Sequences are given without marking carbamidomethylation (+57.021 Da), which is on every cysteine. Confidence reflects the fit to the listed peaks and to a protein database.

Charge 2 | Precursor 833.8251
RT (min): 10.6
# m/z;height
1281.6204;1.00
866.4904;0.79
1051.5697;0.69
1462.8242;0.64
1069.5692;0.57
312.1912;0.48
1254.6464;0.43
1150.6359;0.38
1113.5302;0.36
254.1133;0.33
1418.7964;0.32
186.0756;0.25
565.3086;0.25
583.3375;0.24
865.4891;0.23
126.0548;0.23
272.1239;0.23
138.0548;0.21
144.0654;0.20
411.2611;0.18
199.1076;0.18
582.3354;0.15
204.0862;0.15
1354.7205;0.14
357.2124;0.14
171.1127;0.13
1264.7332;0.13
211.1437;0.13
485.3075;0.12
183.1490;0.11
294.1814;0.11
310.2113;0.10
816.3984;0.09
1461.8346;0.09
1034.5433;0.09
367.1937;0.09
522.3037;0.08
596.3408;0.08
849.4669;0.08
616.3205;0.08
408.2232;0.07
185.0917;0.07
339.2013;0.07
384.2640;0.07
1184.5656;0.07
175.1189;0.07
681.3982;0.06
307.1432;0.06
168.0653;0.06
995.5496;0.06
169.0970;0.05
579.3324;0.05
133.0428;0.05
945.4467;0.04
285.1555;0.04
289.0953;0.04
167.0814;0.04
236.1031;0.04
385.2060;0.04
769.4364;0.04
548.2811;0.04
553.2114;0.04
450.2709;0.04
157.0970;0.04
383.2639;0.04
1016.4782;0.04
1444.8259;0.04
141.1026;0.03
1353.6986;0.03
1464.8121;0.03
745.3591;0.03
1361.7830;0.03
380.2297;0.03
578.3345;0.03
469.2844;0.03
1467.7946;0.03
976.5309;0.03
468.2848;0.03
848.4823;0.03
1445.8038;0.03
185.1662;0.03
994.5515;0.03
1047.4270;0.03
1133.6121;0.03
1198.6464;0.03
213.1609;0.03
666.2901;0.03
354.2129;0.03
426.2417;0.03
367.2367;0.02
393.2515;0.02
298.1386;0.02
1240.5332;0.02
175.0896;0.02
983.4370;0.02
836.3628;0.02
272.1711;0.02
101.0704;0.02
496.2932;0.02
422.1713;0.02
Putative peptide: MACGAEFSM(ox)IMDCK
Est. probability: 90%
Formula: C66H107N17O23S5 | Intensity explained: 2% | Bonds covered: 5 of 13
Matched peaks: 133.0428 (imm(C(cam))), 175.0896 (a2), 307.1432 (y2), 422.1713 (y3), 553.2114 (y4), 666.2901 (y5), 836.3628 (y7-CH4SO), 983.4370 (y8-CH4SO), 1047.4270 (y8), 1240.5332 (y11-CH4SO)

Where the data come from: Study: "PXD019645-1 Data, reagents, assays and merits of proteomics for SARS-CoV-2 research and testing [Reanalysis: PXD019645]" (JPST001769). Digest: trypsin. Recorded on Orbitrap Fusion Lumos.